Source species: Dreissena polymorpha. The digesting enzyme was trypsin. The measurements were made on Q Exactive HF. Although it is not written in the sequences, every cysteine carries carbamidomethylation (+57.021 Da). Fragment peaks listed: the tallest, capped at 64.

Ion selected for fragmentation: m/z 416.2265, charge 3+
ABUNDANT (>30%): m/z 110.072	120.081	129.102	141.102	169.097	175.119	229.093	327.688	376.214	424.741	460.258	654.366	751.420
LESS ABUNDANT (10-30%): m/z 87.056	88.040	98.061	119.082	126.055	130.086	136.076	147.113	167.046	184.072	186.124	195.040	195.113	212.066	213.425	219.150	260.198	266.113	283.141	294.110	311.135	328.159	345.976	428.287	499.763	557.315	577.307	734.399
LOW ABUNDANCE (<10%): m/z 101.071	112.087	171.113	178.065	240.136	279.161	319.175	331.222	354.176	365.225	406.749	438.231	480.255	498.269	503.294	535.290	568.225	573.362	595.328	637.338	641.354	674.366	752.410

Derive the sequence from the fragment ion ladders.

Taking the precursor at m/z 416.2265 with its charge of 3+, we get a neutral mass of 1245.658 Da.

The y ladder begins at 19.018 (water plus a proton) and is read from the C-terminus:
y1 175.119: +156.101 = R
y2 331.222: +156.103 = R
y3 460.258: +129.036 = E
y4 557.315: +97.057 = P
y5 654.366: +97.051 = P
y6 751.420: +97.054 = P
Intact peptide (MH+) less the final y ion: 495.24 = a gap (residues unknown)

b series, reading in from the N-terminus, initial value a proton (1.007):
b2 229.093: +228.086 = a mass that would fit M + P, or N + N
b3 328.159: +99.066 = V

From b 328.159, y 751.420 and the neutral mass: 168.09 = a mass that would fit A + P

Putting the steps together: (228.086 Da)V(168.09 Da)PPPERR. This is not a full sequence.

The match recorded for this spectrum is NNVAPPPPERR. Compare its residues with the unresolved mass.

- NN: calculated 228.086, observed 228.086
- AP: calculated 168.090, observed 168.09
Total: 1245.658 Da calculated, 1245.658 Da from the precursor.

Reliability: 99%
Explained peaks: y1 = 175.12, y2 = 331.22, y3 = 460.26, y4 = 557.32, y4^2 = 279.16, y5 = 654.37, y5^2 = 327.69, y6 = 751.42, y6^2 = 376.21, y7^2 = 424.74, b2 = 229.09, b3 = 328.16, y5-17 = 637.34, y5-17^2 = 319.18, y6-17 = 734.40, b2-17 = 212.07, b3-17 = 311.14, a1 = 87.06, int(AP-28) = 141.10, int(AP) = 169.10, int(VA) = 171.11, int(PP) = 195.11, int(PPER) = 480.26, int(PPPER) = 577.31, int(PPPPER) = 674.37, immonium R-17 = 112.09